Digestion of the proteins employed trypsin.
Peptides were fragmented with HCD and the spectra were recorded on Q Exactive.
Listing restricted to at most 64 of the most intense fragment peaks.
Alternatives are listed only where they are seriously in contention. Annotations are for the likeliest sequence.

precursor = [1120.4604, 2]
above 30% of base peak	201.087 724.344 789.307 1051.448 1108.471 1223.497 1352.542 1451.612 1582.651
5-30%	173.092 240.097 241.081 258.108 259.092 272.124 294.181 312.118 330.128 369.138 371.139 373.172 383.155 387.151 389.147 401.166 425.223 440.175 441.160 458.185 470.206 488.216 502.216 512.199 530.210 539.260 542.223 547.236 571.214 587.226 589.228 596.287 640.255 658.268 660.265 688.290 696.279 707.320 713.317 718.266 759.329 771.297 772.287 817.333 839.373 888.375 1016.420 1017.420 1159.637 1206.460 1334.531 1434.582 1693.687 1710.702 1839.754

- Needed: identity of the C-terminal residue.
  Lysine (K)

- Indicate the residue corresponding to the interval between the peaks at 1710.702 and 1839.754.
  The two peaks differ by 129.052; this matches glutamate (E), residue mass 129.043.

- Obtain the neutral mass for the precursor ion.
  It comes to 2238.906 Da, via (m/z − 1.00728) × 2.

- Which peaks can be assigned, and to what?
  y2 at 294.181, y3 at 425.223, y4 at 539.260, y5 at 596.287, y6 at 724.344, y7 at 839.373, y9 at 1051.448, y10 at 1108.471, y11 at 1223.497, y12 at 1352.542, y13 at 1451.612, y14 at 1582.651, y15 at 1710.702, y16 at 1839.754, b2 at 201.087, b3 at 272.124, b4 at 401.166, b5 at 530.210, b6 at 658.268, b7 at 789.307, b8 at 888.375, b9 at 1017.420, y6-NH3 at 707.320, y12-H2O at 1334.531, y13-NH3 at 1434.582, y15-NH3 at 1693.687, b4-H2O at 383.155, b5-H2O at 512.199, b6-H2O at 640.255, b7-H2O at 771.297, b7-NH3 at 772.287, a2 at 173.092, a4 at 373.172, a5 at 502.216, int(EQ-H2O) at 240.097, int(EE-H2O) at 241.081, int(EQ) at 258.108, int(EE) at 259.092, int(EAE-H2O) at 312.118, int(EAE) at 330.128, int(EEQ-H2O) at 369.138, int(EQM-H2O) at 371.139, int(EEQ) at 387.151, int(EQM) at 389.147, int(AEEQ) at 458.185, int(EQMV) at 488.216

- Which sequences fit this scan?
  1. AEAEEQMVEDGPDDQGNMFK 0.99

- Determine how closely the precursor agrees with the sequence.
  Calc. m/z 1120.4595, error +0.8 ppm.